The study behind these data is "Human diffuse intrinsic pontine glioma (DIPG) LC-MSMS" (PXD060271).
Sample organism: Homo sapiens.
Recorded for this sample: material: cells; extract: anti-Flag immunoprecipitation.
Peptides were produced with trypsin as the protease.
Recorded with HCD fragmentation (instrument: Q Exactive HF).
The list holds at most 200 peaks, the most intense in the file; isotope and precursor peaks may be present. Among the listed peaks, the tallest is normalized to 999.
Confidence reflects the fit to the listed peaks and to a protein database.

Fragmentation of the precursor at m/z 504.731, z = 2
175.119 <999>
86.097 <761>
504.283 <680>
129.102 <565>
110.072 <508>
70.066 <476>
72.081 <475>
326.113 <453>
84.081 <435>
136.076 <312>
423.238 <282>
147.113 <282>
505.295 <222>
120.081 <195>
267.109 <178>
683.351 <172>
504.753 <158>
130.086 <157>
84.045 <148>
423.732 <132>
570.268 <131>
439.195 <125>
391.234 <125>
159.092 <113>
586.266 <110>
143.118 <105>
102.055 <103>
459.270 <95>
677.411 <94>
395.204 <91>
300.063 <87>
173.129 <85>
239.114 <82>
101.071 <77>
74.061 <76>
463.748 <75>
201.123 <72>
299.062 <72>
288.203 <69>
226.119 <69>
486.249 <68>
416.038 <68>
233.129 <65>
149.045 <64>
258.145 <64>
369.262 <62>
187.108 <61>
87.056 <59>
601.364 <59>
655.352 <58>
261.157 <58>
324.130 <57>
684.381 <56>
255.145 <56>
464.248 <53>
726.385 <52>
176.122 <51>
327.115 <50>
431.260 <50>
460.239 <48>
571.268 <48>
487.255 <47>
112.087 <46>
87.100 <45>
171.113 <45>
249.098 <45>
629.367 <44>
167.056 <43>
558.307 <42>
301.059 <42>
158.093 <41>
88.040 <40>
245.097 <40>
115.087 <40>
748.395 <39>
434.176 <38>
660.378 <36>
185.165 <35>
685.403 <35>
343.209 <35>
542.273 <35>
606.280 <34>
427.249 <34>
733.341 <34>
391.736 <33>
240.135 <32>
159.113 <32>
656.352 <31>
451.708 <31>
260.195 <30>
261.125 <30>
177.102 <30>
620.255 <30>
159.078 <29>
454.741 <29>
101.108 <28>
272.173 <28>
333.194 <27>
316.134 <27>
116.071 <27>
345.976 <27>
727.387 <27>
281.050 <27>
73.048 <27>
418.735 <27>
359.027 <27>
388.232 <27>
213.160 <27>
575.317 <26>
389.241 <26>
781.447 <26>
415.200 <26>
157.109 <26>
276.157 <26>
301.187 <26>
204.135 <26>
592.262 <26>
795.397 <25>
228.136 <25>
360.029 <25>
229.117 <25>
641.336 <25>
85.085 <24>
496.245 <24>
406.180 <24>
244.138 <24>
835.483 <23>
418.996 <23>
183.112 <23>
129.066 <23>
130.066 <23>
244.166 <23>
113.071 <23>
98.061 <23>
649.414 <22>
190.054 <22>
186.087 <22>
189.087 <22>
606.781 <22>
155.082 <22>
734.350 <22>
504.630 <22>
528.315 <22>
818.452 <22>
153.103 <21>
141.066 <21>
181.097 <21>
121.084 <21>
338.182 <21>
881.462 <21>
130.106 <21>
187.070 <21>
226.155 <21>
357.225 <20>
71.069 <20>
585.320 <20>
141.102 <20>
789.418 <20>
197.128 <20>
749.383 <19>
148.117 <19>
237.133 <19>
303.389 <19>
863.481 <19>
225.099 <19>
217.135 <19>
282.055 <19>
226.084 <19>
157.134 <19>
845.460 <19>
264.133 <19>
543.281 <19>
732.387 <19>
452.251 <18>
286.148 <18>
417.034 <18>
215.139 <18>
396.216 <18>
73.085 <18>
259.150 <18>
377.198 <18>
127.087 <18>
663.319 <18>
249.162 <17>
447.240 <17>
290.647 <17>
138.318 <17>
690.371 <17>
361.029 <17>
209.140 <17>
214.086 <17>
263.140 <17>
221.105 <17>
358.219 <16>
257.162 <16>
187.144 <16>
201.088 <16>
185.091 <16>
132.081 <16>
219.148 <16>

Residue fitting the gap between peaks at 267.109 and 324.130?
The distance between the peaks is 57.021, which fits the residue mass of glycine (G), 57.021.

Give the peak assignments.
72.08 (immonium V), 73.09 (immonium V isotope), 84.05 (immonium E-H2O), 86.10 (immonium L/I), 87.10 (immonium L/I isotope), 102.06 (immonium E), 110.07 (immonium H), 112.09 (immonium R-NH3), 120.08 (immonium F), 121.08 (immonium F isotope), 157.11 (y1-H2O), 158.09 (y1-NH3), 175.12 (y1), 176.12 (y1 isotope), 239.11 (a2), 249.10 (b2-H2O), 267.11 (b2), 324.13 (b3), 326.11 (y2), 327.12 (y2 isotope), 439.20 (y3), 542.27 (a5), 543.28 (a5 isotope), 570.27 (b5), 571.27 (b5 isotope), 586.27 (y4), 655.35 (a6), 656.35 (a6 isotope), 683.35 (b6)

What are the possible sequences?
HEGVFIC(+47.98)R
Reliability: probable, 90%

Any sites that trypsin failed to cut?
There are none.

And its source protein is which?
rRNA 2'-O-methyltransferase fibrillarin (FBL, P22087), residues 93 to 100.

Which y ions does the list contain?
y1, y2, y3 and y4.